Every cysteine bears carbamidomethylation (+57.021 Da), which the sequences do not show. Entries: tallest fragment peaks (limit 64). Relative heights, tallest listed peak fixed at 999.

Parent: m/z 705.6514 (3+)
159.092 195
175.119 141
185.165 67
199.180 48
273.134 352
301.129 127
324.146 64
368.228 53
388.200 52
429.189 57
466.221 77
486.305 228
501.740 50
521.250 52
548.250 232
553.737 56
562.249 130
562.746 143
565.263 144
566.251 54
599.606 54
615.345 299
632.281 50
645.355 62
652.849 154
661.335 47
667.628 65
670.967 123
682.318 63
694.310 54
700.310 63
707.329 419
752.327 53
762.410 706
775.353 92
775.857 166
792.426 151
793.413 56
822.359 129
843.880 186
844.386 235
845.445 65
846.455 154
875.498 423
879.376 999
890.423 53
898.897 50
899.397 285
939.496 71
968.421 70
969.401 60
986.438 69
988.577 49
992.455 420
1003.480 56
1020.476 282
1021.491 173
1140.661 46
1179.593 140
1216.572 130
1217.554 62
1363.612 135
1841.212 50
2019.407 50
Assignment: NWQHWFSHIGDWCVSR (confident)
Mods: only the fixed ones
Calculated monoisotopic mass: 2113.9329 Da
Error: -0.3 ppm
Protein match: Valine--tRNA ligase, mitochondrial (VARS2, Q5ST30)
Location: 510-525
Taxon: Homo sapiens
Precursor neutral mass: 2113.932 Da
Peak identities: y7+ 879.376 | y8+ 992.455 | y5+ 707.329 | a2+ 273.134 | b6+ 899.397 | y13++ M+1 844.386 | immonium W 159.092 | y13++ 843.880 | y12++ M+1 775.857 | y9++ 565.263 | b8++ M+1 562.746 | y1+ 175.119 | y11+ 1363.612 | y10+ 1216.572 | b8++ 562.249 | y6+ 822.359 | b2+ 301.129 | y12++ 775.353 | b7-H2O+ 968.421 | b7+ 986.438 | int(HW) 324.146 | y11++ 682.318 | b7-NH3+ 969.401 | b3+ 429.189 | b8-NH3++ 553.737 | b4+ 566.251 | b5+ 752.327 | y4+ 521.250 | y14-H2O++ 898.897

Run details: The sample was prepared from Homo sapiens. Sample conditions: run type: fraction series; strain: MHCC97H; material: cells; health: hepatocellular carcinoma; method: Q Exactive, data-dependent LC-MS/MS; fraction: fraction 20. The method of fragmentation was HCD.